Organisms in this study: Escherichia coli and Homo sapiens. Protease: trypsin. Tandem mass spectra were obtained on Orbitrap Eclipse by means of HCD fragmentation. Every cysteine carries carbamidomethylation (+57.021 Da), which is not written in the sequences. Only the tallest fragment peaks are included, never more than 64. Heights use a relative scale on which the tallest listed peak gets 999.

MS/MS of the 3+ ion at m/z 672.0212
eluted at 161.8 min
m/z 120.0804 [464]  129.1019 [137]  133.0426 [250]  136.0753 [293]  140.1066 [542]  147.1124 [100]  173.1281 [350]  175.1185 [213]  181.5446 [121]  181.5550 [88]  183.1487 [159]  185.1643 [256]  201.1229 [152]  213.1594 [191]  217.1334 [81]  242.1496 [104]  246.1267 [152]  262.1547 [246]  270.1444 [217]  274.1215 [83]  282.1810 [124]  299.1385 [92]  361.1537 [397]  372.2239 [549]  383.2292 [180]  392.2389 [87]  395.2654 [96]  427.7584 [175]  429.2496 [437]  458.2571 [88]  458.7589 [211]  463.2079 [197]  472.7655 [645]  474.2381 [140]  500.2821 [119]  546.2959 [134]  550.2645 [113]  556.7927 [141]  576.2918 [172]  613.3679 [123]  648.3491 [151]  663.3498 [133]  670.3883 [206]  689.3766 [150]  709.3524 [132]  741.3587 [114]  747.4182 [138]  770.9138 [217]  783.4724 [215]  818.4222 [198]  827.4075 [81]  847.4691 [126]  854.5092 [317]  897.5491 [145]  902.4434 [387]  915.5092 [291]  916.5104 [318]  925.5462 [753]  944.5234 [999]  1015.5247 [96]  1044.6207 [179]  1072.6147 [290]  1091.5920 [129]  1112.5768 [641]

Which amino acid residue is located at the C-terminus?
K = lysine.

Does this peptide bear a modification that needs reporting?
Yes: propionylation on K7.

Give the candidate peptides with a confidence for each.
SLCIPFK[Propionyl]PLCELQPGAK
Match confidence: highly likely

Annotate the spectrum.
imm(F) = 120.08, y1-18 = 129.10, imm(C(cam)) = 133.04, y1 = 147.11, a2 = 173.13, b2 = 201.12, b3 = 361.15, y4 = 372.22, internal K[Propionyl]PL = 395.27, internal PFK[Propionyl] = 429.25, b4 = 474.24, y5 = 500.28, y10(2+) = 556.79, y6 = 613.37, internal PLCELQ = 741.36, y13(2+) = 770.91, y8 = 902.44, y9 = 1015.52, y10 = 1112.58